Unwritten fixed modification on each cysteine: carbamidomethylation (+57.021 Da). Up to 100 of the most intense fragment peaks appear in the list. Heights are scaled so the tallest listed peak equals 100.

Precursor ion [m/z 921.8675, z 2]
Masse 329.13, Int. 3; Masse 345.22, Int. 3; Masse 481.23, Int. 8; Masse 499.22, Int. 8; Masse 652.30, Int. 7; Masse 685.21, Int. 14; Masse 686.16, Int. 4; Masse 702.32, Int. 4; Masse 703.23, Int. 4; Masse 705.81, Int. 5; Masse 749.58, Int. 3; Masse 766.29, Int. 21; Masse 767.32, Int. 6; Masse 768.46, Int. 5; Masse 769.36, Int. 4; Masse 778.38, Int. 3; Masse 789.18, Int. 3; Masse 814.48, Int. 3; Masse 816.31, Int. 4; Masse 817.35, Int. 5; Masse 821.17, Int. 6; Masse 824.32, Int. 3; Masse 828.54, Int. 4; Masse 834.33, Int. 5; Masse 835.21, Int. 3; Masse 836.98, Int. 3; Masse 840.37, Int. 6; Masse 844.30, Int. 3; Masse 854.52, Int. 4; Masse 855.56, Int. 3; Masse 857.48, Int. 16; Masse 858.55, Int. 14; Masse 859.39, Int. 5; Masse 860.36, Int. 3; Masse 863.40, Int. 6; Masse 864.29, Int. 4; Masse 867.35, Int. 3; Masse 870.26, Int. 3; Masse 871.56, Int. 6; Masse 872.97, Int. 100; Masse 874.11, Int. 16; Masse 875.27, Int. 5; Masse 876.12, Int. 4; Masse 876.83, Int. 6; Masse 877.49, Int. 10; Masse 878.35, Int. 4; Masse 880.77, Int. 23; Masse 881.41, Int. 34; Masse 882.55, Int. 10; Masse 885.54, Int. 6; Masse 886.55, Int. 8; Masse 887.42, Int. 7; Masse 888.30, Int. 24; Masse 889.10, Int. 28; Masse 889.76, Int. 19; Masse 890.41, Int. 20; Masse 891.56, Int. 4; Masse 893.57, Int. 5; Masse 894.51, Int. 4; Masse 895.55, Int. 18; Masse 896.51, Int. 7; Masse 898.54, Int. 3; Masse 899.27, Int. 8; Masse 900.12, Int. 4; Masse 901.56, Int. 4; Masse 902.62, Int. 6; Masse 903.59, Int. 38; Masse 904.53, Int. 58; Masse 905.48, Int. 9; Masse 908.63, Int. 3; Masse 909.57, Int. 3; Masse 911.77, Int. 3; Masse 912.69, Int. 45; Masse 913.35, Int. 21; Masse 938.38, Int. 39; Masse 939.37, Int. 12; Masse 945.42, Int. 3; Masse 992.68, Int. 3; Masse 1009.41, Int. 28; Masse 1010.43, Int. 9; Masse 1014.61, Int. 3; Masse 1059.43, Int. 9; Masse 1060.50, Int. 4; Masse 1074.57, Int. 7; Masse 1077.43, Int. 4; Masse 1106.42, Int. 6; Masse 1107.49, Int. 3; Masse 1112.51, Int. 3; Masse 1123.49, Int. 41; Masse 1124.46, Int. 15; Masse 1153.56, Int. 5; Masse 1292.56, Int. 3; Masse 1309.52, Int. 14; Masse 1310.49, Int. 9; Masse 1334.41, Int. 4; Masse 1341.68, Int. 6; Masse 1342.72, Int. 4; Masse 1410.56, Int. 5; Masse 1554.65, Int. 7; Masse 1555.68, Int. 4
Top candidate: QCGSTWNAGDNCM[+15.9949]LGR
ID confidence: 0.99
Elemental formula: C71H111N25O27S3 | Monoisotopic mass: 1841.7243 Da | Precursor error: -2.1 ppm | Bond coverage: 10 of 15 | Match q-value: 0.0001 | Species: Chlamydomonas reinhardtii | Residues whose order the peaks leave open: Q1-C2, G3-S4, C12-M13, L14-R16
Identified fragments: y3 345.22 | y5 652.30 | y6 766.29 | y7 881.41 | y8 938.38 | y9 1009.41 | y10 1123.49 | y11 1309.52 | y12 1410.56 | y12^2 705.81 | y14 1554.65 | b7 834.33 | b10 1077.43 | y7-18 863.40 | y10-17 1106.42 | y11-17 1292.56 | b3-17 329.13 | b6-18 702.32 | b7-18 816.31 | b7-17 817.35 | b8-17 888.30 | b9-17 945.42 | b10-18 1059.43 | b12-17 1334.41 | parent-18^2 912.69 | y6 M+1 767.32 | b7 M+1 835.21 | y7 M+1 882.55 | y8 M+1 939.37 | y9 M+1 1010.43 | y10-17 M+1 1107.49 | y10 M+1 1124.46 | y11 M+1 1310.49 | y14 M+1 1555.68

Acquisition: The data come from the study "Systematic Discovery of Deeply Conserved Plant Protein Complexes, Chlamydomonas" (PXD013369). Source organism: Chlamydomonas reinhardtii. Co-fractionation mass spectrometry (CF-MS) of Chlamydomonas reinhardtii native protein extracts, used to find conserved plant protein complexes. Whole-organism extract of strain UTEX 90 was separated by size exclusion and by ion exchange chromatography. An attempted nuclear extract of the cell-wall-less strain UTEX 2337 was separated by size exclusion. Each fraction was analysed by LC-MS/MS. Sample conditions: run type: fraction series; material: whole cells; fraction: 50. Protein cleavage by trypsin. Peptide fragmentation: CID. Fragment masses are of low resolution, good to about 0.5 m/z.